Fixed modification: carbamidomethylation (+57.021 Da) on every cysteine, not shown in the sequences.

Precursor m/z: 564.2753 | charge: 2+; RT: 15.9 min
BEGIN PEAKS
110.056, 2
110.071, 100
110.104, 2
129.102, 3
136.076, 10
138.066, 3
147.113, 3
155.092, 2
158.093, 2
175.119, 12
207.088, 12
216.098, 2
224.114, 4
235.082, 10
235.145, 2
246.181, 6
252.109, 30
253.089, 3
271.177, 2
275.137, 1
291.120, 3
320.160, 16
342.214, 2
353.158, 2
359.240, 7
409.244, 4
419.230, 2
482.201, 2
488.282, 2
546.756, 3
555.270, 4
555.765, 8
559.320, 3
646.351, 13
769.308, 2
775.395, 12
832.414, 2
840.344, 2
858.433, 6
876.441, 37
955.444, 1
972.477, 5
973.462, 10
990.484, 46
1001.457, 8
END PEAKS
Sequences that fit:
1. HNTESAEALR: 99%
PTMs: none
Molecular formula: C45H74N16O18
Monoisotopic mass: 1126.5367 Da
Backbone bonds with an ion: 9 of 9
Precursor neutral mass: 1126.536 Da
Order not shown by the fragments: none
Peaks accounted for:
m/z 175.119: y1
m/z 359.240: y3
m/z 488.282: y4
m/z 559.320: y5
m/z 646.351: y6
m/z 775.395: y7
m/z 876.441: y8
m/z 990.484: y9
m/z 252.109: b2
m/z 353.158: b3
m/z 482.201: b4
m/z 769.308: b7
m/z 840.344: b8
m/z 158.093: y1-NH3
m/z 271.177: y2-NH3
m/z 342.214: y3-NH3
m/z 858.433: y8-H2O
m/z 972.477: y9-H2O
m/z 973.462: y9-NH3
m/z 235.082: b2-NH3
m/z 224.114: a2
m/z 555.270: prec-H2O(2+)
m/z 555.765: prec-NH3(2+)
m/z 216.098: int NT
m/z 110.071: imm(H)

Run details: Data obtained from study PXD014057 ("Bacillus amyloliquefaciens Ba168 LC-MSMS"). This sample is of Bacillus amyloliquefaciens origin. Conditions of this sample: strain: Ba168 (CGMCC 6462); material: culture supernatant proteins; medium: inorganic nitrogen medium (glucose, ammonium sulfate); time: 72 h; extract: ammonium sulfate precipitate, tryptic digest. Cleavage enzyme: trypsin. Spectra were acquired on Q Exactive.